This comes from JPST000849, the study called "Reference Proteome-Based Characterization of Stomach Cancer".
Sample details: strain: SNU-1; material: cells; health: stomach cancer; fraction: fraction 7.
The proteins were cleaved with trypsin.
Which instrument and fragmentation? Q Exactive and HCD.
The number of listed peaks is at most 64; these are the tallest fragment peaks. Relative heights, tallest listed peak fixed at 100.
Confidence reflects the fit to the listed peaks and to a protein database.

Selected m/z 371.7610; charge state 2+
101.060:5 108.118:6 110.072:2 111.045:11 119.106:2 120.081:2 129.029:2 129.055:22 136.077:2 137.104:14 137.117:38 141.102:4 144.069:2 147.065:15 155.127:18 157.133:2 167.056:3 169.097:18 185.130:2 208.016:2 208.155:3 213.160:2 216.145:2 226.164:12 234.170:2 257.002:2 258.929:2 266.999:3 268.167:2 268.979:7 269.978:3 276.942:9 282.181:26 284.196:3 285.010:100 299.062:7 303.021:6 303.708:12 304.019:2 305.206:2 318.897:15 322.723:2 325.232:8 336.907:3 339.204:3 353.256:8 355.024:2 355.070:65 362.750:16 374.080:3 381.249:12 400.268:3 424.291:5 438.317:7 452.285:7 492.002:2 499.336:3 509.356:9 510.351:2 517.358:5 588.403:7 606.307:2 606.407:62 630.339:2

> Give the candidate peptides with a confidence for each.
K(+8)PALVAK(+8)
Probability correct: 99%
Also possible: none

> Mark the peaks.
y1-18 = 137.117 | y1 = 155.127 | y2-18 = 208.155 | y2 = 226.164 | b2 = 234.170 | internal PAL = 282.181 | internal ALV = 284.196 | y6^2 = 303.708 | b3 = 305.206 | y3 = 325.232 | internal PALV = 381.249 | y4 = 438.317 | internal PALVA = 452.285 | y5 = 509.356 | b5 = 517.358 | b6 = 588.403 | y6 = 606.407

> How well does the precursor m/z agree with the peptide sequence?
Referenced to the computed m/z of 371.7615, the error is -1.2 ppm.

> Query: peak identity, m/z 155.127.
The ion y1 gives the peak at m/z 155.127; it corresponds to the last residue (K), charge 1+.

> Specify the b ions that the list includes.
b2, b3, b5 and b6.

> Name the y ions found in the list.
y1, y2, y3, y4, y5 and y6.